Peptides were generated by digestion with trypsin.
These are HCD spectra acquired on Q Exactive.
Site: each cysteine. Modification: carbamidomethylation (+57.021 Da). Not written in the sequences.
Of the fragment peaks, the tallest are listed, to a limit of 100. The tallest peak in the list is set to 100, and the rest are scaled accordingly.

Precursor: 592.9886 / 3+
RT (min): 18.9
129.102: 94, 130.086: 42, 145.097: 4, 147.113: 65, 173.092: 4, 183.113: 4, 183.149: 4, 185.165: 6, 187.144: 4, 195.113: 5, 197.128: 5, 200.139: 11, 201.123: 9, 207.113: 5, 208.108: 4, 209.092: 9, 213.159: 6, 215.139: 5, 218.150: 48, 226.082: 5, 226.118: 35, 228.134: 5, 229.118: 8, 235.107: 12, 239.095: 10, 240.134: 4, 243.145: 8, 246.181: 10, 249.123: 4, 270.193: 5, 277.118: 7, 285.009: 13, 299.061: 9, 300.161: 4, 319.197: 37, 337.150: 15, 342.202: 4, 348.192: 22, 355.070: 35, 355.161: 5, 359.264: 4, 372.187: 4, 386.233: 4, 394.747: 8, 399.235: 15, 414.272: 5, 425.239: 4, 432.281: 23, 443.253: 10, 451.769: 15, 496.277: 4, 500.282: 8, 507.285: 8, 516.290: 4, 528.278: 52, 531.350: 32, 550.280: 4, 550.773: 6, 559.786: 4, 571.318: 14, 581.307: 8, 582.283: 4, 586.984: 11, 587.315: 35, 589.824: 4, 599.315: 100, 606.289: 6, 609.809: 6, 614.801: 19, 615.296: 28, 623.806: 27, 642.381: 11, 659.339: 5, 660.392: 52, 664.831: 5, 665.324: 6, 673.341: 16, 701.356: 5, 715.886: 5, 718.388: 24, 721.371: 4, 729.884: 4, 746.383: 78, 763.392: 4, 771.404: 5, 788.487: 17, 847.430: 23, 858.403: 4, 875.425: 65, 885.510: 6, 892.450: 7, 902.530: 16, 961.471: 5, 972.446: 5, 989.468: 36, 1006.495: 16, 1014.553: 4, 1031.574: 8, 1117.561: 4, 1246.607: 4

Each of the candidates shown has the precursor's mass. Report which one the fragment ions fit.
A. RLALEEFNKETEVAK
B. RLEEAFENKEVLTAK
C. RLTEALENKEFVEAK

Answer: B (RLEEAFENKEVLTAK). Matching the b and y ions to the spectrum gives 3 for A, 26 for B and 6 for C.

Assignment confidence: high, 99%
Annotated peaks: 147.113 y1 | 218.150 y2 | 319.197 y3 | 432.281 y4 | 531.350 y5 | 660.392 y6 | 788.487 y7 | 394.747 y7^2+ | 902.530 y8 | 451.769 y8^2+ | 1031.574 y9 | 516.290 y9^2+ | 589.824 y10^2+ | 270.193 b2 | 399.235 b3 | 528.278 b4 | 599.315 b5 | 300.161 b5^2+ | 746.383 b6 | 875.425 b7 | 989.468 b8 | 1117.561 b9 | 1246.607 b10 | 623.806 b10^2+ | 673.341 b11^2+ | 729.884 b12^2+ | 129.102 y1-H2O | 130.086 y1-NH3 | 200.139 y2-H2O | 201.123 y2-NH3 | 414.272 y4-H2O | 642.381 y6-H2O | 386.233 y7-NH3^2+ | 885.510 y8-NH3 | 443.253 y8-NH3^2+ | 1014.553 y9-NH3 | 507.285 y9-H2O^2+ | 581.307 b5-H2O | 582.283 b5-NH3 | 858.403 b7-NH3 | 972.446 b8-NH3 | 550.280 b9-H2O^2+ | 550.773 b9-NH3^2+ | 614.801 b10-H2O^2+ | 615.296 b10-NH3^2+ | 664.831 b11-NH3^2+ | 721.371 b12-NH3^2+ | 771.404 b13-H2O^2+ | 500.282 a4 | 571.318 a5 | 718.388 a6 | 847.430 a7 | 961.471 a8 | 586.984 p-H2O^3+ | 587.315 p-NH3^3+ | 145.097 TA-CO internal | 173.092 TA internal | 185.165 VL-CO internal | 187.144 LT-CO internal | 197.128 LT-H2O internal | 213.159 VL internal | 215.139 LT internal | 229.118 EV internal | 243.145 NK internal | 249.123 FE-CO internal | 277.118 FE internal | 342.202 EVL internal | 372.187 ENK internal